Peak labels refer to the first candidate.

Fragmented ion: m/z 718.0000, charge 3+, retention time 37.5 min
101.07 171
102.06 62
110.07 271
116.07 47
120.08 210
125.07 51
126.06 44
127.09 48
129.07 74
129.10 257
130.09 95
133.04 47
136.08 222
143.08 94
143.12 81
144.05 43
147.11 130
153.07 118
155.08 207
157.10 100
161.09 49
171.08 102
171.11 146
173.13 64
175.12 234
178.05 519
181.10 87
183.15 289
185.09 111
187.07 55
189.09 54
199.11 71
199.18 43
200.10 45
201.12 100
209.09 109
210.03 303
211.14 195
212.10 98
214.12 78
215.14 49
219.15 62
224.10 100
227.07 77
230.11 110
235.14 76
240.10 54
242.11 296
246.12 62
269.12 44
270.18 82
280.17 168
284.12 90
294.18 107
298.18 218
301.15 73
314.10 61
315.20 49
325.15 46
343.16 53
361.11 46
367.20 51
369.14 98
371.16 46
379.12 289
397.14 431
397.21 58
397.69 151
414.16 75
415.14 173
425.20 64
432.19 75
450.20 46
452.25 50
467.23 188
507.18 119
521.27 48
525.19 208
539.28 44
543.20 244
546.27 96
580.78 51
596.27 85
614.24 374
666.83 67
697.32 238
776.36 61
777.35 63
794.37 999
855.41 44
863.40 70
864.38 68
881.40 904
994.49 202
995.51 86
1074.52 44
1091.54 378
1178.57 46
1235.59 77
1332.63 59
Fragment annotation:
- 175.12: y1+ +R
- 467.23: y3+ +YE
- 596.27: y4+ +E
- 697.32: y5+ +T
- 794.37: y6+ +P
- 397.69: y6++
- 881.40: y7+ +S
- 994.49: y8+ +L
- 1091.54: y9+ +P
- 546.27: y9++
- 1178.57: y10+ +S
- 1235.59: y11+ +G
- 666.83: y12++ +P
- 450.20: y3-NH3+
- 776.36: y6-H2O+
- 777.35: y6-NH3+
- 863.40: y7-H2O+
- 864.38: y7-NH3+
- 1074.52: y9-NH3+
- 580.78: y10-H2O++
- 227.07: b2-NH3+
- 314.10: b3-NH3+
- 414.16: b4-H2O+
- 415.14: b4-NH3+
- 543.20: b5-NH3+
- 614.24: b6-NH3+
- 101.07: a1+
- 127.09: PG-CO internal
- 155.08: PG internal
- 157.10: SP-CO internal
- 161.09: ST-CO internal
- 171.08: ST-H2O internal
- 171.11: TP-CO internal
- 173.13: LS-CO internal
- 181.10: TP-H2O internal
- 183.15: PL-CO internal
- 185.09: SP internal
- 189.09: ST internal
- 199.11: TP internal
- 200.10: QA internal
- 201.12: LS internal
- 211.14: PL internal
- 212.10: TQ-H2O internal
- 224.10: PGS-H2O internal
- 230.11: TQ internal
- 242.11: PGS internal
- 280.17: SPL-H2O internal
- 298.18: SPL internal
- 301.15: TQA internal
- 343.16: STPG internal
- 452.25: PGSPL internal
- 539.28: PGSPLS internal
- 102.06: Imm-E
- 136.08: Imm-Y
Possible identities:
1) QDSTQASTPGSPLSPTEYER as its M+1 isotope, probability 0.90
Mods: none
Calculated monoisotopic mass: 2149.9764 Da
Precursor neutral mass: 2150.978 Da (M+1 peak)
Order taken from the database: Q1-T8, Y18-E19

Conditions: Sample source (organism): Homo sapiens. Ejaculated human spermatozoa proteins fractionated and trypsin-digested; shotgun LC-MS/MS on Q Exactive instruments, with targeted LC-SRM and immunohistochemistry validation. Recorded for this sample: material: ejaculated spermatozoa. Fragmentation = HCD.